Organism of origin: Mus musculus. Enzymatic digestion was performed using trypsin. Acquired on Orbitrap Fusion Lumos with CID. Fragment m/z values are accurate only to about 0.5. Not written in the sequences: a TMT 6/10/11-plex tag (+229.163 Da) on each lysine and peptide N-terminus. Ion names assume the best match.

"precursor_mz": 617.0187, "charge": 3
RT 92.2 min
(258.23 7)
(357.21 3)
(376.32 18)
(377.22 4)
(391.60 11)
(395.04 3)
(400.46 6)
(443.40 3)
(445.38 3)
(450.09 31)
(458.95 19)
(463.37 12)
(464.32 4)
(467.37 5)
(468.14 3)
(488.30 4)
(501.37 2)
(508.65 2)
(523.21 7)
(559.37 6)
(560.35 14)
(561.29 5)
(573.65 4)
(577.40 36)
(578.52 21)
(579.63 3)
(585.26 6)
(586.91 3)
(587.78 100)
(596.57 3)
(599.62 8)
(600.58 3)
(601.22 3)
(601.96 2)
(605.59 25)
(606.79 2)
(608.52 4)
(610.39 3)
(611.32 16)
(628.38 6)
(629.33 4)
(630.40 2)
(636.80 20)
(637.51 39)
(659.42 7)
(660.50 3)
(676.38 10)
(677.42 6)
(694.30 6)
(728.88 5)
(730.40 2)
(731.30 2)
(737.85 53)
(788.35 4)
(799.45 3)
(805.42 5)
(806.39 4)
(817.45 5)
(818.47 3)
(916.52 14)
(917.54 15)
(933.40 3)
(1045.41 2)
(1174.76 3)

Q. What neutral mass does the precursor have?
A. By the relation M = (m/z − 1.00728) × 3, M is 1848.034 Da.

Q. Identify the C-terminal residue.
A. Lysine, K.

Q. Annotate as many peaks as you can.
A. 376.32 y1; 463.37 y2; 577.40 y3; 676.38 y4; 805.42 y5; 467.37 y6^2; 501.37 b3; 730.40 b5; 817.45 b6; 916.52 b7; 458.95 b7^2; 587.78 b9^2; 636.80 b10^2; 737.85 b12^2; 445.38 y2-H2O; 559.37 y3-H2O; 659.42 y4-NH3; 799.45 b6-H2O; 450.09 b7-H2O^2; 560.35 y8^2 or y3-NH3; 377.22 y1 13C; 464.32 y2 13C; 660.50 y4-NH3 13C; 818.47 b6 13C

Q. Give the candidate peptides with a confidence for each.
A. GTIQTSVQEVNSK
Probability correct: 99%